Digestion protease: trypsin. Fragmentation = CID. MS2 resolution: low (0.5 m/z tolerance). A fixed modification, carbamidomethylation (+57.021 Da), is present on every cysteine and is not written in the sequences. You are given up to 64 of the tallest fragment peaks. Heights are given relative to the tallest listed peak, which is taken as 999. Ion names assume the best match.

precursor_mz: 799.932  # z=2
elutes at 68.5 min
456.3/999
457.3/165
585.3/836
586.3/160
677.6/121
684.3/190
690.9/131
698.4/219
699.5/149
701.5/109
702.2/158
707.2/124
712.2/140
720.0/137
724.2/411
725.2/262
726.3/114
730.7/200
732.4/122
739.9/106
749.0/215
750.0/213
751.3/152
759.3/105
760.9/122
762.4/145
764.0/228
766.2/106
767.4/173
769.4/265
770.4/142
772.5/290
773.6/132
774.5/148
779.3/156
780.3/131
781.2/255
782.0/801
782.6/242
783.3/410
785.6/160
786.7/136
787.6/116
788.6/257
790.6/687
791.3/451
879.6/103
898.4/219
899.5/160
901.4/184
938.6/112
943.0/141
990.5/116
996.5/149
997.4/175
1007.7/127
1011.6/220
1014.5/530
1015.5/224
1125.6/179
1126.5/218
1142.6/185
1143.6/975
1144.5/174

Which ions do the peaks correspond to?
y4 = 456.3, b5 = 457.3, y5 = 585.3, y5 isotope = 586.3, b7-NH3 = 684.3, y6 = 698.4, y7 = 769.4, y7 isotope = 770.4, p-H2O 2+ = 790.6, y8 = 898.4, y8 isotope = 899.5, b9 = 901.4, b10-H2O = 996.5, y9 = 1011.6, b10 = 1014.5, b10 isotope = 1015.5, y10-NH3 or b11-H2O = 1125.6, b11-NH3 = 1126.5, y10 = 1142.6, b11 = 1143.6, b11 isotope = 1144.5

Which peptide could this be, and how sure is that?
GNSVVMIEALEPIAR (firm)

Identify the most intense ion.
The identity of the m/z 456.3 peak is y4: the last 4 residues (PIAR), charge 1+.

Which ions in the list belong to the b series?
b5, b9, b10 and b11.

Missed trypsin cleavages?
Count: 0.